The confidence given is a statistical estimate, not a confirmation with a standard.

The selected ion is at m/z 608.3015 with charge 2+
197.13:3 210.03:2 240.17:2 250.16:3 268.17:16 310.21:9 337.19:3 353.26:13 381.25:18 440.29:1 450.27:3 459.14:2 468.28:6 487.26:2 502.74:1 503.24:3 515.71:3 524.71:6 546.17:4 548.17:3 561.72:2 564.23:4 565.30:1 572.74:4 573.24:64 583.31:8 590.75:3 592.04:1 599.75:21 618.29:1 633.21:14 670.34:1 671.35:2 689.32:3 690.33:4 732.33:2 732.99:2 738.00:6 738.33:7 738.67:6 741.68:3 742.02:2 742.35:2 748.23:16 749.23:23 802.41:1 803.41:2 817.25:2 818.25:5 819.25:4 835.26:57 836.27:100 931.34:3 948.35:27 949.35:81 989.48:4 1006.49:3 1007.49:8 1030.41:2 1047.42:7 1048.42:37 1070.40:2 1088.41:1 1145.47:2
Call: VQDAIADAEQR [0.45]; something else [0.55]
Peak labels:
* 618.29 = y5
* 689.32 = y6
* 802.41 = y7

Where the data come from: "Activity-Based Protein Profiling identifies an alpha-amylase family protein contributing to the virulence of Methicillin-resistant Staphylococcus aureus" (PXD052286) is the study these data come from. Sample species: Staphylococcus aureus. Recorded for this sample: strain: USA300 JE2; material: cells; medium: tryptic soy agar with 100 mM MgCl2; time: 24 h growth; extract: streptavidin enrichment of probe-labelled proteins. Enzymatic digestion was performed using trypsin. MS/MS on LTQ Orbitrap, fragmentation by CID.